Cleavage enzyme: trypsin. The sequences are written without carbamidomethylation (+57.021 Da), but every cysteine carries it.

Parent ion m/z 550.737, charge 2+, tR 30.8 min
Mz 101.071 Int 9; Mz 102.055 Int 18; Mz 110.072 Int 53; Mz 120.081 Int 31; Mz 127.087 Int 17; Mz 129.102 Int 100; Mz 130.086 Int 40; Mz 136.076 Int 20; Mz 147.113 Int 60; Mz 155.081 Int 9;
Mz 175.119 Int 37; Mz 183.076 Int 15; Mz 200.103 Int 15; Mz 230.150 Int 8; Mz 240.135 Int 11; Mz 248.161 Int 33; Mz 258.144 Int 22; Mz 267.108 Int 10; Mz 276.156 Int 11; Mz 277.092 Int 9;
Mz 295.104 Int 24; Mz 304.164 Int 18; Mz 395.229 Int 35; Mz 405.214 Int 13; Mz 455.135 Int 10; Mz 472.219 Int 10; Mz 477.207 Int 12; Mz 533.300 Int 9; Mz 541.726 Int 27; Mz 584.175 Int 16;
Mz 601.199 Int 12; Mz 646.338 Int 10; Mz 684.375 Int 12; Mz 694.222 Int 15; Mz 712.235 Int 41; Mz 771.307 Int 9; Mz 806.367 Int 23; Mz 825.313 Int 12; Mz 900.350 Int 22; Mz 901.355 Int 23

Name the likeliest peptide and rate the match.
[+27.9949]-EHCEQLEK [fairly confident]

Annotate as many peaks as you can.
y1 (147.11), y2 (276.16), y5 (646.34), y6 (806.37), y7++ (472.22), b2 (295.10), b3 (455.14), b4 (584.18), b5 (712.24), b6 (825.31), y1-H2O (129.10), y1-NH3 (130.09), y2-H2O (258.14), b2-H2O (277.09), b5-H2O (694.22), a2 (267.11), parent-H2O++ (541.73), imm Q (101.07), imm E (102.06), imm H (110.07)

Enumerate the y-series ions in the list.
y1, y2, y5, y6 and y7.

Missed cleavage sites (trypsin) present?
It has none.

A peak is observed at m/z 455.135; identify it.
The signal at m/z 455.135 is annotated b3: the first 3 residues (EHC), charge 1+.

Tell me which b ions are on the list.
b2, b3, b4, b5 and b6.